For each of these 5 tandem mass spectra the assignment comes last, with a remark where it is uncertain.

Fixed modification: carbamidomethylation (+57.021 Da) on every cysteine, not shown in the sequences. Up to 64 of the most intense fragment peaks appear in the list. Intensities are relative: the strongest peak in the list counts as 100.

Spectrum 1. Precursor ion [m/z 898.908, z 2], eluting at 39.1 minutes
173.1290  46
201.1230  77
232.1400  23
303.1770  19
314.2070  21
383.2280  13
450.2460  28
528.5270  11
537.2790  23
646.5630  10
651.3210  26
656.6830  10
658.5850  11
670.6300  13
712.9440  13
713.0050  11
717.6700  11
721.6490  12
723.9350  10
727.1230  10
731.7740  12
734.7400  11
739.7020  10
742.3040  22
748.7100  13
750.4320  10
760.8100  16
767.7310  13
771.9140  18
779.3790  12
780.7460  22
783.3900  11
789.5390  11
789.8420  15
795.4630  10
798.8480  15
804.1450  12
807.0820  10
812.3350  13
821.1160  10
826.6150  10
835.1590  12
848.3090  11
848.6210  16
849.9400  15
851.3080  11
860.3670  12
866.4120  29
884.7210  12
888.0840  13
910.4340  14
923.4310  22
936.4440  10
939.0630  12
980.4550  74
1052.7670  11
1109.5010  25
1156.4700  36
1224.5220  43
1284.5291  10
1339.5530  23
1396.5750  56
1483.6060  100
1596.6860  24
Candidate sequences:
  SLLSGDDEGGSQNSFAGR (very strong)
Calculated monoisotopic mass: 1795.7973 Da
Assignments:
173.1290 → a2
201.1230 → b2
232.1400 → y2
303.1770 → y3
314.2070 → b3
383.2280 → b4-H2O
450.2460 → y4
537.2790 → y5
651.3210 → y6
742.3040 → y15^2
779.3790 → y7
789.8420 → y16-H2O^2
798.8480 → y16^2
866.4120 → y8
923.4310 → y9
980.4550 → y10
1109.5010 → y11
1224.5220 → y12
1339.5530 → y13
1396.5750 → y14
1483.6060 → y15
1596.6860 → y16

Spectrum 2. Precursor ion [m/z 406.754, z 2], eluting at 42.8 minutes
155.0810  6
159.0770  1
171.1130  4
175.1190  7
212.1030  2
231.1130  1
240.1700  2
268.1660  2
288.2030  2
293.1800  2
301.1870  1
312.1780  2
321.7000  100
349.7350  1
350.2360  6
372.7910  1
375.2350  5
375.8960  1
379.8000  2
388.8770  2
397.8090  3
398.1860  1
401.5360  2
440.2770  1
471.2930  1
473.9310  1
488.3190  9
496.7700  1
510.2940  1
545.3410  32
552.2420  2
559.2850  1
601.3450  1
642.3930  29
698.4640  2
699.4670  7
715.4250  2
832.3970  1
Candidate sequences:
  GLPGLSLR (weak)
  GLPGISLR (weak)
These differ only by I and L, which have the same mass.
Assignments (best match):
155.0810 → internal PG
171.1130 → b2
175.1190 → y1
240.1700 → a3
268.1660 → b3
288.2030 → y2
321.7000 → y6^2
375.2350 → y3
471.2930 → y4-NH3
488.3190 → y4
545.3410 → y5
642.3930 → y6

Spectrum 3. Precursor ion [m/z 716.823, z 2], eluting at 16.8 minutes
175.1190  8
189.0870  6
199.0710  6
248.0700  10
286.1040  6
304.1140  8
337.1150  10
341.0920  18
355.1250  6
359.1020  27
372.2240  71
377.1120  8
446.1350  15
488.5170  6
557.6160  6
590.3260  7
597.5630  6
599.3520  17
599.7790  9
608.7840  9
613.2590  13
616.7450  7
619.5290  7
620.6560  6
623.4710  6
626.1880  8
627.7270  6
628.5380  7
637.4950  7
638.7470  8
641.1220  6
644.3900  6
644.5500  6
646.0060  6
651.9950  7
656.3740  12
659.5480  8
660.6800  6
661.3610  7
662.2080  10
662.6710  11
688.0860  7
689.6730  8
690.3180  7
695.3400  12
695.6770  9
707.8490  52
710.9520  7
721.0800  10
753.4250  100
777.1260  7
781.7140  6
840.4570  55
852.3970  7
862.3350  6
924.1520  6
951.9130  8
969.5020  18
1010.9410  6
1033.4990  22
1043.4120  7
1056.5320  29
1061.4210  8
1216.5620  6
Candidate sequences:
  ESCSESPGGGLPQK (very strong)
Calculated monoisotopic mass: 1431.6300 Da
Assignments:
189.0870 → a2
199.0710 → b2-H2O
248.0700 → internal SC
286.1040 → internal SES-H2O
304.1140 → internal SES
359.1020 → b3-H2O
372.2240 → y3
377.1120 → b3
446.1350 → b4-H2O
599.3520 → y6
599.7790 → y12-H2O^2
608.7840 → y12^2
656.3740 → y7
662.2080 → b6-H2O
753.4250 → y8
840.4570 → y9
969.5020 → y10
1043.4120 → b11-H2O
1056.5320 → y11
1061.4210 → b11
1216.5620 → y12

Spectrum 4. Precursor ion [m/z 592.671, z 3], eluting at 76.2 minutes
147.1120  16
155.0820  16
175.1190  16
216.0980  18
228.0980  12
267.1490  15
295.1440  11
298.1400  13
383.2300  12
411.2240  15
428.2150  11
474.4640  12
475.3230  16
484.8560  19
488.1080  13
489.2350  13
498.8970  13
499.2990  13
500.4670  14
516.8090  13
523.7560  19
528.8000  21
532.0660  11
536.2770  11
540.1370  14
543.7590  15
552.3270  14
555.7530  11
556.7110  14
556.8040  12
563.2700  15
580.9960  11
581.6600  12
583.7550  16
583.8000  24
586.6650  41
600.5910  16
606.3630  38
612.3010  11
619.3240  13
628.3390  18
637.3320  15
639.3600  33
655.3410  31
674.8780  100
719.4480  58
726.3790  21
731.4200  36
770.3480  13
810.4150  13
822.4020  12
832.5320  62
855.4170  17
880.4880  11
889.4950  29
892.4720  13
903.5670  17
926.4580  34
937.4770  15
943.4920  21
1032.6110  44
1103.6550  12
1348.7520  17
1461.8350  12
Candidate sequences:
  QSVLASSAEALLMSLKK (very strong)
Calculated monoisotopic mass: 1774.9863 Da
Assignments:
147.1120 → y1
216.0980 → b2
298.1400 → b3-NH3
411.2240 → b4-NH3
475.3230 → y4
516.8090 → y9^2
552.3270 → y10^2
586.6650 → precursor-H2O^3
606.3630 → y5
639.3600 → y12^2
655.3410 → b7-H2O
674.8780 → y13^2
719.4480 → y6
726.3790 → b8-H2O
731.4200 → y14^2
832.5320 → y7
855.4170 → b9-H2O
903.5670 → y8
926.4580 → b10-H2O
1032.6110 → y9
1103.6550 → y10
1348.7520 → y13
1461.8350 → y14

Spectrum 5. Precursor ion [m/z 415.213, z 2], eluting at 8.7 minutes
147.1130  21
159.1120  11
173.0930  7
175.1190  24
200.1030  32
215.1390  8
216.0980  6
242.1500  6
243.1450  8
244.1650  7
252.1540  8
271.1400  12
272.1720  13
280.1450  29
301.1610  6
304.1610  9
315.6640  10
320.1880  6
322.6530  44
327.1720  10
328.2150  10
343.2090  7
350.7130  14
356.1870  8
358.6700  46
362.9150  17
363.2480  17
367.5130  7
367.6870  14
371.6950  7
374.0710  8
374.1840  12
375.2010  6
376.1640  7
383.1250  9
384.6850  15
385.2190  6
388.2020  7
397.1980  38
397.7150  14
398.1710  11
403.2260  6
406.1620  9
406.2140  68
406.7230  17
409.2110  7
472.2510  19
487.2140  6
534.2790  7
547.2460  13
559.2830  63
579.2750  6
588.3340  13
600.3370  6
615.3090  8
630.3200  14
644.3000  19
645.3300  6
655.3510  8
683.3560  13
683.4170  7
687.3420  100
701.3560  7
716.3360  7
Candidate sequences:
  AAGASEAPR (very strong)
Calculated monoisotopic mass: 828.4090 Da
Assignments:
175.1190 → y1
200.1030 → b3
216.0980 → internal GAS
243.1450 → a4
271.1400 → b4
272.1720 → y2
280.1450 → y5^2
315.6640 → y6^2
343.2090 → y3
472.2510 → y4
487.2140 → b6
559.2830 → y5
630.3200 → y6
687.3420 → y7

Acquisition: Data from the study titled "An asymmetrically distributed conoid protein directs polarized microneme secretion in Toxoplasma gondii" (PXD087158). The origin of the sample is Toxoplasma gondii ME49. The sample: extract: streptavidin enrichment of biotinylated proteins, in-gel tryptic digest. Protease for the digest: trypsin.